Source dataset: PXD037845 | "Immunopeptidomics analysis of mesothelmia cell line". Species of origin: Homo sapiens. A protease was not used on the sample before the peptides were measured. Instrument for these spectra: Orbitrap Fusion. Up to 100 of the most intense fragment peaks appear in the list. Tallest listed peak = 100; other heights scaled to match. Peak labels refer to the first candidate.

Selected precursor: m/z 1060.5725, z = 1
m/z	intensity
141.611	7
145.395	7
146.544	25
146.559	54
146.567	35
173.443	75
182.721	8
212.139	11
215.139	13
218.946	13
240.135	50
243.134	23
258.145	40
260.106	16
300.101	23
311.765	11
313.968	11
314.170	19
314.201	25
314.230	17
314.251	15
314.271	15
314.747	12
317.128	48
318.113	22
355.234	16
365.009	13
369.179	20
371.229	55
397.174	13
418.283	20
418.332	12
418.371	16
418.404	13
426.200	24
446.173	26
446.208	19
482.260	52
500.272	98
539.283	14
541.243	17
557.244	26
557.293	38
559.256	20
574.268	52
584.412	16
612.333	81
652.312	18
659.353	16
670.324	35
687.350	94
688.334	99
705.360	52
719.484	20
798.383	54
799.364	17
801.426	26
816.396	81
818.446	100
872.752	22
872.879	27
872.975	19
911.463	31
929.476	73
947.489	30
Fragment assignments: 818.45 y7, 688.33 b6, 500.27 b4, 816.40 b7, 929.48 b8, 371.23 b3, 798.38 b7-H2O, 482.26 b4-H2O, 240.14 internal-EK-H2O, 317.13 internal-GMQ, 258.15 internal-EK, 557.29 b5, 670.32 b6-H2O, 911.46 b8-H2O, 947.49 y8, 801.43 y7-NH3, 446.17 internal-EGMQ, 243.13 b2, 300.10 internal-EGM-H2O, 318.11 internal-EGM, 446.21 internal-KEGM, 799.36 b7-NH3, 355.23 y3-H2O, 260.11 internal-MQ, 539.28 b5-H2O, 215.14 a2
Possible peptides:
* IEKEGMQLI [0.99]
PTMs: none; Theoretical neutral mass: 1059.5634 Da; Precursor error: +1.7 ppm; Intensity explained: 53%; Cleavages seen: 8 of 8; Organism: Homo sapiens; Order taken from the database: none